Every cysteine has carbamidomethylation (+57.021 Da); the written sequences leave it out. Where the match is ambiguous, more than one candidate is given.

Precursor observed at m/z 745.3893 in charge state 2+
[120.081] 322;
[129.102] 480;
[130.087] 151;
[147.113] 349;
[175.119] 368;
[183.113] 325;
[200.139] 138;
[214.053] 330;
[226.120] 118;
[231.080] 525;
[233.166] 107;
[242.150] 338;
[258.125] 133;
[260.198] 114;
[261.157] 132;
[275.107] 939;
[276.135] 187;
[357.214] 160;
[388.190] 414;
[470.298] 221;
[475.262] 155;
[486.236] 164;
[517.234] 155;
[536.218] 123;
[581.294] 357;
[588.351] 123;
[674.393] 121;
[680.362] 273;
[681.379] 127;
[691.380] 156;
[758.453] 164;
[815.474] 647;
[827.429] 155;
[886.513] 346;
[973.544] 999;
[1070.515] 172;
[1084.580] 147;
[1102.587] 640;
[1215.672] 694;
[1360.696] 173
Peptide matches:
1) (+42.01)-TMLESAGGLIQTAR (very strong)
Formula: C62H108N18O22S
Theoretical neutral mass: 1488.7606 Da
Precursor error: +2.3 ppm
Intensity explained: 52%
Cleavages seen: 9 of 13
Source protein: Talin-1 (TLN1, Q9Y490)
Protein positions: 1605-1618
Measured neutral mass: 1488.764 Da
Order not shown by the fragments: T1-M2, G8-L9, Q11-A13
Peak annotations: 973.54 = y10 | 275.11 = b2 | 1215.67 = y12 | 815.47 = y8 | 1102.59 = y11 | 388.19 = b3 | 175.12 = y1 | 886.51 = y9 | 242.15 = internal-IQ | 758.45 = y7 | 475.26 = y4 | 517.23 = b4 | 1084.58 = y11-H2O | 588.35 = y5

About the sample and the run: Species: Homo sapiens. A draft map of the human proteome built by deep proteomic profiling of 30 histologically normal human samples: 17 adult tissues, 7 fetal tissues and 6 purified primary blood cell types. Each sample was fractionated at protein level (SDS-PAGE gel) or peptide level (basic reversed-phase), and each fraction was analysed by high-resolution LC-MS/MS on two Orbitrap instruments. Recorded for this sample: clinical group: histologically normal; time: adult; material: platelets; extract: SDS-PAGE gel protein fractionation; method: gel fractionation, LTQ Orbitrap Elite; fraction: 01. Enzymatic digestion was performed using trypsin. Fragmentation method: HCD.